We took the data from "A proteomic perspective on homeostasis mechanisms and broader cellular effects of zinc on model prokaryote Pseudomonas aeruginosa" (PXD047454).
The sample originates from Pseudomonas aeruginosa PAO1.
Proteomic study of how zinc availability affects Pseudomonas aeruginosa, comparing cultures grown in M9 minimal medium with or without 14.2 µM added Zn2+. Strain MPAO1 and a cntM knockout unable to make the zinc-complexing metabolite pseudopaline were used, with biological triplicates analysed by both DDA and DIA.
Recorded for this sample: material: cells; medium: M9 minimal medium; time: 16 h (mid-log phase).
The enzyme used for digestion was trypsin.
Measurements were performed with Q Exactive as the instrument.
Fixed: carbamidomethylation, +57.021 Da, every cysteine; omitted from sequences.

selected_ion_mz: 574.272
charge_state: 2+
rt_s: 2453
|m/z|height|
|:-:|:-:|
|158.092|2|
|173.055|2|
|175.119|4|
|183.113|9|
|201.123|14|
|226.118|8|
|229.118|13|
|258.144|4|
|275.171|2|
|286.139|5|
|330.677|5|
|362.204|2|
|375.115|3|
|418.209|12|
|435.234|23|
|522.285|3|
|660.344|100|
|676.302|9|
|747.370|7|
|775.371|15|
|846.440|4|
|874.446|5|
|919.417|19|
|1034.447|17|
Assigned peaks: y1 175.119; y3 435.234; y5 660.344; y5 2+ 330.677; y6 775.371; y8 919.417; y9 1034.447; b2 229.118; b3 286.139; y1-NH3 158.092; y3-NH3 418.209; a2 201.123; a3 258.144; DG internal 173.055; PQ internal 226.118; DGSD internal 375.115
Candidate peptides:
1. LDGSDPQPYR: high
Mods: none
Chemical formula: C49H74N14O18
Share of listed intensity explained: 86%
Bond coverage: 7 of 9
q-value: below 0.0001
Taxon: Pseudomonas aeruginosa
Measured neutral mass: 1146.529 Da